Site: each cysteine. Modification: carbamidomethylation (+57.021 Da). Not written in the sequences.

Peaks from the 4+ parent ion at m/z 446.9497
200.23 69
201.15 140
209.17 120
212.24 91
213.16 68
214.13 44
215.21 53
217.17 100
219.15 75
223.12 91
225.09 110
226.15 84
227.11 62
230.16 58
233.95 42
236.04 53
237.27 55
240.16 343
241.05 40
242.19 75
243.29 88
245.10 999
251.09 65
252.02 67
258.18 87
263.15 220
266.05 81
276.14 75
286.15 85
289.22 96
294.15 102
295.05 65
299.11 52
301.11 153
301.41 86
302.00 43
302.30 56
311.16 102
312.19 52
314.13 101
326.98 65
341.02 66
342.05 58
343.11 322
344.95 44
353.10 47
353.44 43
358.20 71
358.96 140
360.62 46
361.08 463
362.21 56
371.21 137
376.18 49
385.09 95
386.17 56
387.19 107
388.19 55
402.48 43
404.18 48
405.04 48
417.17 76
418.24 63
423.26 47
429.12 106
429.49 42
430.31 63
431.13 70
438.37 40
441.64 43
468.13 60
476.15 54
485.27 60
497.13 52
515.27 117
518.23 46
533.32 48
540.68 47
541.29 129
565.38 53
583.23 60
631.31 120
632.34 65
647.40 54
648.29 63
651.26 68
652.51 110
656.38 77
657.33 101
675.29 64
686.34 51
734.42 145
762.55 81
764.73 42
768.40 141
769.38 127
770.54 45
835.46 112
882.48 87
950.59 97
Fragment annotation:
276.14: y2
533.32: y4
647.40: y5
734.42: y6
541.29: y9++
361.08: y9+++
258.18: y2-H2O
387.19: y3-H2O
515.27: y4-H2O
240.16: b2-NH3
371.21: b3-NH3
835.46: y7 or b7
950.59: y8 or b8
Plausible peptides: {"QKMNDSMDTSNKEEK": "99%"}
Error: -1.1 ppm
Cleavages seen: 5 of 14
Protein: Retinoblastoma-associated protein (RB1, P06400)
Location: 914-928

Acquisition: Organism(s): Homo sapiens. Sample conditions: method: Orbitrap Fusion Lumos, label-free. Digestion of the proteins employed trypsin. The method of fragmentation was HCD. Low-resolution MS/MS; allow 0.5 m/z on fragment masses.